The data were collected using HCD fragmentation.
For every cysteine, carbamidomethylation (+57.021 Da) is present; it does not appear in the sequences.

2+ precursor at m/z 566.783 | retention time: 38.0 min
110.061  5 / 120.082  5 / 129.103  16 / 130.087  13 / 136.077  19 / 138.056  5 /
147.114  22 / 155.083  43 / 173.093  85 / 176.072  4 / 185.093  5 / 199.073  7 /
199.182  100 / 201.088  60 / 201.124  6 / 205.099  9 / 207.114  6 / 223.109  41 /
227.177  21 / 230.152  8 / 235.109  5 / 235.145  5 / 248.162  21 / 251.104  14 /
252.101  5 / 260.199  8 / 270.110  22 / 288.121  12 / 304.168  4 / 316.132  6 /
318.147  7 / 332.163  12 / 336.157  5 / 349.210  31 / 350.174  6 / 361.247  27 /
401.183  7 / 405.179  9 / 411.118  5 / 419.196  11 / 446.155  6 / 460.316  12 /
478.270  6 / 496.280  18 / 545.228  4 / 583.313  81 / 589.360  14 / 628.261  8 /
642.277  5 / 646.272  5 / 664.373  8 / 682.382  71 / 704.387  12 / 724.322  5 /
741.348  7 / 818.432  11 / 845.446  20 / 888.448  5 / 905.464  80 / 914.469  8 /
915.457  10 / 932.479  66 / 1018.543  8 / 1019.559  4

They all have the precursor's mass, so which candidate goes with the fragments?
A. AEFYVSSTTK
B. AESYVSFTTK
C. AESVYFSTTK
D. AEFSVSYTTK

B, which is AESYVSFTTK. Matched b and y ions per candidate: 5 for A, 10 for B, 8 for C and 5 for D.

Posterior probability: 0.99
What each peak is: 173.093 [a2] | 583.313 [y5] | 682.382 [y6] | 932.479 [y8] | 201.088 [b2] | 223.109 [SY-CO internal] | 349.210 [y3] | 147.114 [y1] | 270.110 [b3-H2O] | 248.162 [y2] | 845.446 [y7] | 136.077 [immonium Y] | 496.280 [y4] | 129.103 [y1-H2O] | 251.104 [SY internal] | 130.087 [y1-NH3] | 332.163 [SYV-H2O internal] | 288.121 [b3] | 915.457 [y8-NH3] | 914.469 [y8-H2O] | 230.152 [y2-H2O] | 664.373 [y6-H2O] | 318.147 [SFT-H2O internal] | 350.174 [SYV internal] | 207.114 [SF-CO internal] | 478.270 [y4-H2O] | 336.157 [SFT internal] | 235.109 [SF internal] | 120.082 [immonium F]